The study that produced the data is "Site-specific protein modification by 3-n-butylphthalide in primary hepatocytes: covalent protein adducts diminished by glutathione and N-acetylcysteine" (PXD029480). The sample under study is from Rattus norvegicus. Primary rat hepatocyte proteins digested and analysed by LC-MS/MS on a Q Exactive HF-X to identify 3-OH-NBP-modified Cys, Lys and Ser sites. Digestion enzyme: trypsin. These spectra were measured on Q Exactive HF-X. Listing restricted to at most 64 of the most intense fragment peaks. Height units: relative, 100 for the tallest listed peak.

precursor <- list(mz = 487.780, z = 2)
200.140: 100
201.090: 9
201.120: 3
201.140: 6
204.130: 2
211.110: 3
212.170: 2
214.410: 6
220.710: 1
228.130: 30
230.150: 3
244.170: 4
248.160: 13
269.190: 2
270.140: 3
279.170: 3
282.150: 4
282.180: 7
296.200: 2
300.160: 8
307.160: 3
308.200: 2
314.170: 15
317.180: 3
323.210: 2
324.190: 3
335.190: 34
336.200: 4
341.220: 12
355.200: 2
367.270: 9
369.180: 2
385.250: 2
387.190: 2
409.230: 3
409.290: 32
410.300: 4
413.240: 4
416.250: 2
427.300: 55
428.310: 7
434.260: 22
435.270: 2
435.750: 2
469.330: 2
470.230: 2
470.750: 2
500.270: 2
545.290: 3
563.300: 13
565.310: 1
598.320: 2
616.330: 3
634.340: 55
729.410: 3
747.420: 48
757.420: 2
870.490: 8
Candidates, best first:
  NLIAEVSTK: very strong, 99%
Mods: none
Theoretical neutral mass: 973.5444 Da
Organism: Rattus norvegicus
Neutral mass: 973.545 Da
Stretches of unproven order: N1-L2, T8-K9
What each peak is:
  248.160 y2
  335.190 y3
  434.260 y4
  563.300 y5
  282.150 y5²⁺
  634.340 y6
  747.420 y7
  228.130 b2
  341.220 b3
  230.150 y2-H2O
  317.180 y3-H2O
  416.250 y4-H2O
  545.290 y5-H2O
  616.330 y6-H2O
  729.410 y7-H2O
  211.110 b2-NH3
  323.210 b3-H2O
  324.190 b3-NH3
  200.140 a2
  314.170 internal-IAE
  413.240 internal-IAEV